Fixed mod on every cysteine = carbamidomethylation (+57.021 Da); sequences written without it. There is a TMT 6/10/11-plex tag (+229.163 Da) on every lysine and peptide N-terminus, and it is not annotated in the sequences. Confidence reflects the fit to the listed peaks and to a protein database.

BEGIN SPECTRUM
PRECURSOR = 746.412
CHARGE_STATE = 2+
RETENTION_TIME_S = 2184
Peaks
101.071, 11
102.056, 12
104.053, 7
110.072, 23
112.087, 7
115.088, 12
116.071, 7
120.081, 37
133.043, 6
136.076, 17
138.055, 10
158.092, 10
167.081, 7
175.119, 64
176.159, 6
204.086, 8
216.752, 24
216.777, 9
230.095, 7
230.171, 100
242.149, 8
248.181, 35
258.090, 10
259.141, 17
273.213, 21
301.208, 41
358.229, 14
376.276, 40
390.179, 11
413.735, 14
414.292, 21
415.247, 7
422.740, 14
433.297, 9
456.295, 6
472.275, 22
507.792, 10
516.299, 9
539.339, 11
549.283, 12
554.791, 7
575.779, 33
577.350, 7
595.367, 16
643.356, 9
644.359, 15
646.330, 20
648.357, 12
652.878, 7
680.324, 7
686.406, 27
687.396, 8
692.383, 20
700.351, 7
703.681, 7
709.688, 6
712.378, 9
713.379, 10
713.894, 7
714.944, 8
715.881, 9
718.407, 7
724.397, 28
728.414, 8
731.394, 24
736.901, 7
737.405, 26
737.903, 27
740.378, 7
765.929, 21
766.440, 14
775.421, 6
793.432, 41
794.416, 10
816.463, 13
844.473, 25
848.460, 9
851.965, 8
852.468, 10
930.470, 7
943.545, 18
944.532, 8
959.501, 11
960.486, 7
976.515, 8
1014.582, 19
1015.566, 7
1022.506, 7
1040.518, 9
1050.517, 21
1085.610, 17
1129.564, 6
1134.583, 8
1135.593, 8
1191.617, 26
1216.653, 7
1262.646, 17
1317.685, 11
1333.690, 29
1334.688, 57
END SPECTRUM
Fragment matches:
- y1 +R, 175.119
- y5, 549.283
- y6 +V, 648.357
- y8 +SI, 848.460
- y9 +Q, 976.515
- y11 +GT, 1134.583
- y12 +G, 1191.617
- b1 +A, 301.208
- b2 +G, 358.229
- b3 +G, 415.247
- b4 +T, 516.299
- b5 +Q, 644.359
- b6 +S, 731.394
- b7 +I, 844.473
- b8 +V, 943.545
- b9 +A, 1014.582
- b10 +A, 1085.610
- b11 +M, 1216.653
- b12 +T, 1317.685
- y1-NH3, 158.092
- y2-NH3, 259.141
- y3-NH3, 390.179
- y9-NH3, 959.501
- b6-H2O, 713.379
- a1, 273.213
- parent-H2O²⁺, 737.405
- parent-NH3²⁺, 737.903
- VAA internal, 242.149
- immonium Q, 101.071
- immonium M, 104.053
- immonium R-NH3, 112.087
- cleaved tag, 230.171
- y11 iso1, 1135.593
Proposed peptide: AGGTQSIVAAMTR
Certainty: 0.99
Next best: -
Modified residues: only the fixed ones
Elemental formula: C59[13C]4H111N18[15N]O20S
Calculated mass: 1490.8078 Da
Share of listed intensity explained: 39%
Cleavages seen: 12 of 12
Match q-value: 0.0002
Source protein: Armadillo repeat-containing protein 6 (Armc6, A0A9K3Y7P0)
Location: 334-346
Species: Rattus norvegicus
Observed mass: 1490.809 Da

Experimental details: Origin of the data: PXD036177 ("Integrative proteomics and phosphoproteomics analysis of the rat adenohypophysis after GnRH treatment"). Sample organism: Rattus norvegicus. Conditions of this sample: material: adenohypophysis; multiplexed conditions: negative control and GnRH (gonadorelin) treated. The digest was prepared with trypsin. The spectra come from Q Exactive HF, and fragmentation was by HCD.